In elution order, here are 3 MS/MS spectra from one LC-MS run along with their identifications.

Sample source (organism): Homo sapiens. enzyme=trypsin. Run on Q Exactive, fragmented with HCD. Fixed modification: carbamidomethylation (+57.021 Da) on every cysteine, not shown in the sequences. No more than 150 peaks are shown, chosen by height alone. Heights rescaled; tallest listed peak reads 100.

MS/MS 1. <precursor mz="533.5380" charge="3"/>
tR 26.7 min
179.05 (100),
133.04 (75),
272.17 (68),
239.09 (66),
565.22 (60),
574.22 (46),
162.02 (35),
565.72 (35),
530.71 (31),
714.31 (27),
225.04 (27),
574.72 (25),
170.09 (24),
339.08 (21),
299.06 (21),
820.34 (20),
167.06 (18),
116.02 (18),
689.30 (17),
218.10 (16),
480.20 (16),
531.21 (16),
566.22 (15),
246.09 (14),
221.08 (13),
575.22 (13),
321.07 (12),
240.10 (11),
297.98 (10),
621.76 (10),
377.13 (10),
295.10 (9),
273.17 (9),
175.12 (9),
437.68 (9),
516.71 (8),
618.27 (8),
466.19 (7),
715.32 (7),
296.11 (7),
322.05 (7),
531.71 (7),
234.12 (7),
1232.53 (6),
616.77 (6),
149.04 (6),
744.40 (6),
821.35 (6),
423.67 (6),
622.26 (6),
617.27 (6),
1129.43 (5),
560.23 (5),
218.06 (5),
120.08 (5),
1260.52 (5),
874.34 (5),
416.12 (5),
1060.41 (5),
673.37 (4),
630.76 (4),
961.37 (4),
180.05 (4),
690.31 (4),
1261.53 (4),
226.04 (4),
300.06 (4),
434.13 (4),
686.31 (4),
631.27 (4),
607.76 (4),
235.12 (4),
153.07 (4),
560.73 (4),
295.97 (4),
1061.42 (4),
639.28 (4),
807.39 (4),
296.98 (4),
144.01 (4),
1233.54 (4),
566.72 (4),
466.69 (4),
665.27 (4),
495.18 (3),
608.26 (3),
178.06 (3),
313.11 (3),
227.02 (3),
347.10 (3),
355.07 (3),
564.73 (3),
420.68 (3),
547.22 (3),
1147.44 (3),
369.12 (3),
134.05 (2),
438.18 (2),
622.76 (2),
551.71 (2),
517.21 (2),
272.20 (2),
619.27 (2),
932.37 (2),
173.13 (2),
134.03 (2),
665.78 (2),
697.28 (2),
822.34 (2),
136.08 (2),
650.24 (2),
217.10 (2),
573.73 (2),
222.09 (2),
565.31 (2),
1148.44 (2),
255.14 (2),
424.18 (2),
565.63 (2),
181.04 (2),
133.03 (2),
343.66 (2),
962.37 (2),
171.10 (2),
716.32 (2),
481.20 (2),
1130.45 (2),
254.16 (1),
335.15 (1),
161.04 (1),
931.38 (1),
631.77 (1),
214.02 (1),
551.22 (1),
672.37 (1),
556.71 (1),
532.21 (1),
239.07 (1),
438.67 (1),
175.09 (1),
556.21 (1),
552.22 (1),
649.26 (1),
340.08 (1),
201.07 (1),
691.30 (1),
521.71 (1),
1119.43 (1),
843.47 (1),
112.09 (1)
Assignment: CYRPHCGQ(+0.98)SLCC, near certain
Annotated peaks:
112.09 → Imm-R-NH3
133.04 → a1
134.05 → a1 13C
136.08 → Imm-Y
161.04 → y1-H2O
179.05 → y1
180.05 → y1 13C
218.06 → internal CG
235.12 → internal PH
254.16 → internal RP
321.07 → y2-H2O
339.08 → y2
340.08 → y2 13C
347.10 → internal CGQ(+0.98)
434.13 → internal CGQ(+0.98)S
437.68 → b6++
438.18 → b6++ 13C
438.67 → b6++ 13C2
466.19 → b7++
466.69 → b7++ 13C
480.20 → b3
481.20 → b3 13C
521.71 → b8-H2O++
530.71 → b8++
531.21 → b8++ 13C
531.71 → b8++ 13C2
532.21 → b8++ 13C3
560.23 → b4-NH3
565.22 → b9-H2O++
565.72 → b9-H2O++ 13C
566.22 → b9-H2O++ 13C2
566.72 → b9-H2O++ 13C3
574.22 → b9++
574.72 → b9++ 13C
575.22 → b9++ 13C2
621.76 → b10-H2O++
622.26 → b10-H2O++ 13C
622.76 → b10-H2O++ 13C2
630.76 → b10++
631.27 → b10++ 13C
631.77 → b10++ 13C2
686.31 → a5
714.31 → b5
715.32 → b5 13C
716.32 → b5 13C2
874.34 → b6
1060.41 → b8
1061.42 → b8 13C
1129.43 → b9-H2O
1147.44 → b9
1148.44 → b9 13C
1232.53 → a10
1233.54 → a10 13C
1260.52 → b10
1261.53 → b10 13C

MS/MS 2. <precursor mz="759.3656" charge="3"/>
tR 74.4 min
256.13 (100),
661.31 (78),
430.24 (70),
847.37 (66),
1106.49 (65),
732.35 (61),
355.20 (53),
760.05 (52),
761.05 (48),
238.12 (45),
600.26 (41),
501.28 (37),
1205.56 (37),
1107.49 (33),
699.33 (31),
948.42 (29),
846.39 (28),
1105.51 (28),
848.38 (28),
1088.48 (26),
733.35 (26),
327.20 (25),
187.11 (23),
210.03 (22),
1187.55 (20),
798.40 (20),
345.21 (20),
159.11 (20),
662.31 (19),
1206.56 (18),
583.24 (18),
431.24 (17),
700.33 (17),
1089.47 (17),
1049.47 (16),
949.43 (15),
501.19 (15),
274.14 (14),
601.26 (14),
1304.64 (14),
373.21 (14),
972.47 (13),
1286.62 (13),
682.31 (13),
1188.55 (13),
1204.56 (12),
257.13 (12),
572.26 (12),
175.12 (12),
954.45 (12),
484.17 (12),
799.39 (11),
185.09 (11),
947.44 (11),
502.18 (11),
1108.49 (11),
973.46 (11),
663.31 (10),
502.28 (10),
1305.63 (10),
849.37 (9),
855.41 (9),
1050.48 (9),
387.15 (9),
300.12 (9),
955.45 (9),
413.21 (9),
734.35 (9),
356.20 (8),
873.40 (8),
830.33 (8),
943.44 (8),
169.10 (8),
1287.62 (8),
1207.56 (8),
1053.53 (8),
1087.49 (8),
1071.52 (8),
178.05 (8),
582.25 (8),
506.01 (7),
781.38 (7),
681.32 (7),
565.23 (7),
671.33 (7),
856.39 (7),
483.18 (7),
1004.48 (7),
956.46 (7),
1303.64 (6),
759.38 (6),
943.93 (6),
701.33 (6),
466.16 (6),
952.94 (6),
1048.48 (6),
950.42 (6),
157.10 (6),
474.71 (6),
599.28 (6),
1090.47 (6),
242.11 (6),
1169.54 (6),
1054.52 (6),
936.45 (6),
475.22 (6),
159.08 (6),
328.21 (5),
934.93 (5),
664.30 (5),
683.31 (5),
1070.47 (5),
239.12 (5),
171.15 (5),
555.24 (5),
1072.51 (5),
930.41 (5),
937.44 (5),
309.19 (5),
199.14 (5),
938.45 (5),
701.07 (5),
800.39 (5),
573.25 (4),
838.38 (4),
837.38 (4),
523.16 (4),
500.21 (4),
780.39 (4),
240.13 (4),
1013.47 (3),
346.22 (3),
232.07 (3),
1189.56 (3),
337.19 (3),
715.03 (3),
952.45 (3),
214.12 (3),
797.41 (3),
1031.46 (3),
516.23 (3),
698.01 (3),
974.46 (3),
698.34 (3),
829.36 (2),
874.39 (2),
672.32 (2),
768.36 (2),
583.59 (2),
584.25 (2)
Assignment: VSSVPSNSN(+0.98)VVVGTTN(+0.98)ACAPSAR, very likely; alternatively VSSVPSN(+0.98)SNVVVGTTN(+0.98)ACAPSAR, long shot
The doubt is over which residue is modified.
Annotated peaks (best match):
157.10 → internal VG
159.08 → internal GT
159.11 → a2
169.10 → b2-H2O
171.15 → internal VV-CO
175.12 → y1
185.09 → internal PS
187.11 → b2
199.14 → internal VV
232.07 → internal AC
256.13 → b3-H2O
257.13 → b3-H2O 13C
274.14 → b3
345.21 → a4
346.22 → a4 13C
355.20 → b4-H2O
356.20 → b4-H2O 13C
373.21 → b4
413.21 → y4-NH3
430.24 → y4
431.24 → y4 13C
474.71 → y9++
475.22 → y9++ 13C
501.19 → internal PSNSN(+0.98)
501.28 → y5
502.28 → y5 13C
516.23 → y10-H2O++
600.26 → internal PSNSN(+0.98)V
661.31 → y6
662.31 → y6 13C
663.31 → y6 13C2
671.33 → b7
732.35 → y7
733.35 → y7 13C
734.35 → y7 13C2
829.36 → y8-H2O
847.37 → y8
848.38 → y8 13C
849.37 → y8 13C2
873.40 → b9
930.41 → y9-H2O
943.44 → y19-H2O++
948.42 → y9
949.43 → y9 13C
950.42 → y9 13C2
952.45 → y19++
954.45 → b10-H2O
955.45 → b10-H2O 13C
956.46 → b10-H2O 13C2
972.47 → b10
1031.46 → y10-H2O
1049.47 → y10
1050.48 → y10 13C
1053.53 → b11-H2O
1054.52 → b11-H2O 13C
1071.52 → b11
1088.48 → y11-H2O
1106.49 → y11
1107.49 → y11 13C
1108.49 → y11 13C2
1187.55 → y12-H2O
1188.55 → y12-H2O 13C
1189.56 → y12-H2O 13C2
1205.56 → y12
1206.56 → y12 13C
1207.56 → y12 13C2
1286.62 → y13-H2O
1287.62 → y13-H2O 13C
1304.64 → y13

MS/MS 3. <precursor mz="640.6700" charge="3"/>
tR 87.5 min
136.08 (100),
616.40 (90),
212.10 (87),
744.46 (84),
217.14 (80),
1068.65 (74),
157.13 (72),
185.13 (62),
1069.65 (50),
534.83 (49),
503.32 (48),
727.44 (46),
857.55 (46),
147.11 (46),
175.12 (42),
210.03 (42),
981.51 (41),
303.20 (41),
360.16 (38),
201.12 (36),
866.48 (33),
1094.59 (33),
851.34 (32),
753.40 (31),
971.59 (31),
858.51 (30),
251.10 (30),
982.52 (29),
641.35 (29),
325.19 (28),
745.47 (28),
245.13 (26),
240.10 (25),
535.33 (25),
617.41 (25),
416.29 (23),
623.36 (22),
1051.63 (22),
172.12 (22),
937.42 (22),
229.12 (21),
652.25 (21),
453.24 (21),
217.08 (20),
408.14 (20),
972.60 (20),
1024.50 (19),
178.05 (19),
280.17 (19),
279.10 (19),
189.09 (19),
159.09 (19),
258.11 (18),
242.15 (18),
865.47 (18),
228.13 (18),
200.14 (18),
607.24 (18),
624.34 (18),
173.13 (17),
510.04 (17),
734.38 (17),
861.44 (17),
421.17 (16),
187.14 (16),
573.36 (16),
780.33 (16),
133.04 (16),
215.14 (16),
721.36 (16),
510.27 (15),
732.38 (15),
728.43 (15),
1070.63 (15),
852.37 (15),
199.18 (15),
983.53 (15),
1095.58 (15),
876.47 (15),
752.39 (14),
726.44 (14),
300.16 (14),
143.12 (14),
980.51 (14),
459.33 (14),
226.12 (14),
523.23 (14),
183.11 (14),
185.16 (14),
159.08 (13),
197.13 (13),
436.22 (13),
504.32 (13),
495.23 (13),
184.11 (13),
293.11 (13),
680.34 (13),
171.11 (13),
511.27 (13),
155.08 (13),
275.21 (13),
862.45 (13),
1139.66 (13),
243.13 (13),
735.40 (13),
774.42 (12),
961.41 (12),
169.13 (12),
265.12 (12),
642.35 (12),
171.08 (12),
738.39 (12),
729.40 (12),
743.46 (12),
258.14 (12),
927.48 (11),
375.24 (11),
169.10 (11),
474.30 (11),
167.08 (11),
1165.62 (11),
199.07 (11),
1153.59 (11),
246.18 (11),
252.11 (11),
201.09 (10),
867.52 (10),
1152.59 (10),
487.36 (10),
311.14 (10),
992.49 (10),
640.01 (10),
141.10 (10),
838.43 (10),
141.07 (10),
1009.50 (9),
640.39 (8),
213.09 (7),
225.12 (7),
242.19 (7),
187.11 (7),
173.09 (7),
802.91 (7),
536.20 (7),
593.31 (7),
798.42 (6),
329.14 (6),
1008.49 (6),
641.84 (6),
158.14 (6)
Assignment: MLDYEQAPNIQLSIGVK selected as M+1, near certain
Annotated peaks:
136.08 → Imm-Y
147.11 → y1
217.14 → a2
245.13 → b2
246.18 → y2
258.14 → internal SIG
303.20 → y3
311.14 → internal EQA-H2O
325.19 → internal PNI
329.14 → internal EQA
360.16 → b3
408.14 → internal DYE
416.29 → y4
421.17 → internal YEQ
453.24 → internal PNIQ
495.23 → a4
503.32 → y5
504.32 → y5 13C
523.23 → b4
534.83 → y10++
535.33 → y10++ 13C
536.20 → internal DYEQ
616.40 → y6
617.41 → y6 13C
652.25 → b5
726.44 → y7-H2O
727.44 → y7-NH3
744.46 → y7
780.33 → b6
857.55 → y8
971.59 → y9
972.60 → y9 13C
1051.63 → y10-NH3
1068.65 → y10
1069.65 → y10 13C
1139.66 → y11